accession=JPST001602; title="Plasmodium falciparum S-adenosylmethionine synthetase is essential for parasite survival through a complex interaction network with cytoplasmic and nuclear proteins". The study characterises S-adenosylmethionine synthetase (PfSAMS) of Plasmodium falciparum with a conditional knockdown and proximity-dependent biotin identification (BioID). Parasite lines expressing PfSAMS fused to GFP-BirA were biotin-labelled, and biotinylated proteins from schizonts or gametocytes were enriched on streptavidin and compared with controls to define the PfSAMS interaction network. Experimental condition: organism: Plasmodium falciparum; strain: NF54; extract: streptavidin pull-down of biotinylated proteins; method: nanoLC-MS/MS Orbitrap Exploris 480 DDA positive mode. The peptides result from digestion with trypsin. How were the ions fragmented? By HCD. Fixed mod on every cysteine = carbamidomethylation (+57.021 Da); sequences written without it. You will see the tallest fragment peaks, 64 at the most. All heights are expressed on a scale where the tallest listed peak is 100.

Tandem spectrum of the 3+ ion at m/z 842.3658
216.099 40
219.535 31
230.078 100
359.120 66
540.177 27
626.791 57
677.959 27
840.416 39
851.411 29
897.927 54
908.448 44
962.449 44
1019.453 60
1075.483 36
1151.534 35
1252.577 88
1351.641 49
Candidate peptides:
- NDEENEDSQLVTNEGSDKDASTK: 99%
Error: +2.8 ppm
Share of listed intensity explained: 90%
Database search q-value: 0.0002
Neutral mass: 2524.076 Da
Order taken from the database: N1-D2, S8-L10, N13-E14, S16-K23
Annotation: 851.411 y8, 908.448 y9, 1151.534 y11, 1252.577 y12, 626.791 y12^2, 1351.641 y13, 840.416 y16^2, 897.927 y17^2, 962.449 y18^2, 1019.453 y19^2, 230.078 b2, 359.120 b3, 1075.483 y20-NH3^2, 216.099 internal-SQ